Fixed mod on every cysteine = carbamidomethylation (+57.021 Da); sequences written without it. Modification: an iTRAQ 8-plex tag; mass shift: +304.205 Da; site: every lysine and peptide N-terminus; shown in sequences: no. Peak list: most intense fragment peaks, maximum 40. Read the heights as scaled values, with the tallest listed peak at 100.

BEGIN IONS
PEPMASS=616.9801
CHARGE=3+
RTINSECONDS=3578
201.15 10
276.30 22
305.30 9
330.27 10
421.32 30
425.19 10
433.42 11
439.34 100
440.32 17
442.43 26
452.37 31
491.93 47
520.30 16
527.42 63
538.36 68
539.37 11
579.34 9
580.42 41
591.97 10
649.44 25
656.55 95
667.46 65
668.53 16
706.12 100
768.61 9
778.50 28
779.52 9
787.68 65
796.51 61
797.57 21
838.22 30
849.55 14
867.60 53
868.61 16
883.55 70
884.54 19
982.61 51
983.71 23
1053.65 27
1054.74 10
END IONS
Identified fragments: 276.30 is y2 | 439.34 is y3 | 538.36 is y4 | 796.51 is y6 | 867.60 is y7 | 452.37 is b1 | 580.42 is b2 | 768.61 is b4 | 883.55 is b5 | 442.43 is b5 2+ | 982.61 is b6 | 491.93 is b6 2+ | 1053.65 is b7 | 527.42 is b7 2+ | 656.55 is b9 2+ | 706.12 is b10 2+ | 787.68 is b11 2+ | 838.22 is b12 2+ | 421.32 is y3-H2O | 520.30 is y4-H2O | 849.55 is y7-H2O | 591.97 is y10 2+ or b8 2+ | 649.44 is b3-H2O or y5-H2O | 667.46 is y5 or b3 | 778.50 is b11-H2O 2+ or y6-H2O | 440.32 is y3 isotope | 539.37 is y4 isotope | 797.57 is y6 isotope | 868.61 is y7 isotope | 884.54 is b5 isotope | 983.71 is b6 isotope | 1054.74 is b7 isotope
Ranked matches:
1. FQSTDVAEEVYTR [99%]
Cleavages seen: 10 of 12
Protein match: Guanine deaminase (Gda, Q9WTT6)
Neutral mass: 1847.918 Da

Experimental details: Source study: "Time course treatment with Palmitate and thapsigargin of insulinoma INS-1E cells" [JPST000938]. The sample under study is from Rattus rattus. Conditions of this sample: material: INS-1E insulinoma cells; strain: INS-1E. Peptides were produced with trypsin as the protease. Instrument and fragmentation method: LTQ Orbitrap Velos, CID. The fragment scans are low resolution (about ±0.5 m/z).